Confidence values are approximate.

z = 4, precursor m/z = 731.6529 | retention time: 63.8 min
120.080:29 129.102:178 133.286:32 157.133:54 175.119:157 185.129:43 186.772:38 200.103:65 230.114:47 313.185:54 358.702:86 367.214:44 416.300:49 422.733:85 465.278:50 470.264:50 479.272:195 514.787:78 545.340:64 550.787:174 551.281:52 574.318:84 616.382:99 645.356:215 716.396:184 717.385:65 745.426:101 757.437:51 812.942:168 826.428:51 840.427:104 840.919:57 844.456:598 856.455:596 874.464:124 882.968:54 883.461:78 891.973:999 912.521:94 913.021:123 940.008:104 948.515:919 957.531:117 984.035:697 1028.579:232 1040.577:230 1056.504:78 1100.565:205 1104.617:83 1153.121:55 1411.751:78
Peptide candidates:
1. KASSLSAAQLALASGRPLTPEEEAELKR (confident)
Modifications: none
Chemical formula: C125H215N37O43
Calculated monoisotopic mass: 2922.5774 Da
Mass error: +1.7 ppm
Backbone bonds with an ion: 17 of 27
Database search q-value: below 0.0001
Protein: AP2 domain transcription factor AP2X-1 (AP2X1, S8G6D4)
Protein positions: 1077-1104
Species: Toxoplasma gondii
Measured neutral mass: 2922.582 Da
Peak assignments: LA-CO internal 157.133; y1 175.119; LA internal 185.129; AQ internal 200.103; SAA internal 230.114; b8++ 358.702; y3 416.300; b9++ 422.733; b5-NH3 470.264; b10++ 479.272; b11++ 514.787; y4 545.340; y9++ 550.787; b6 574.318; y5 616.382; b7 645.356; b8 716.396; y6 745.426; y14++ 812.942; b9 844.456; y15++ 856.455; y7 874.464; y16-H2O++ 882.968; y16-NH3++ 883.461; y16++ 891.973; b19++ 912.521; b19++ isotope 913.021; y17-NH3++ 940.008; y17++ 948.515; b10 957.531; y18++ 984.035; b11 1028.579; y19++ 1040.577; y9 1100.565; y20++ 1104.617; y12 1411.751

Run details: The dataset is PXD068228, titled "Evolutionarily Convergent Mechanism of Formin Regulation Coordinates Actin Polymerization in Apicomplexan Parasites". Sample organism: Toxoplasma gondii ME49. Sample conditions: strain: ME49; extract: in-gel tryptic digest. Digest: trypsin. These spectra were measured on Orbitrap Eclipse.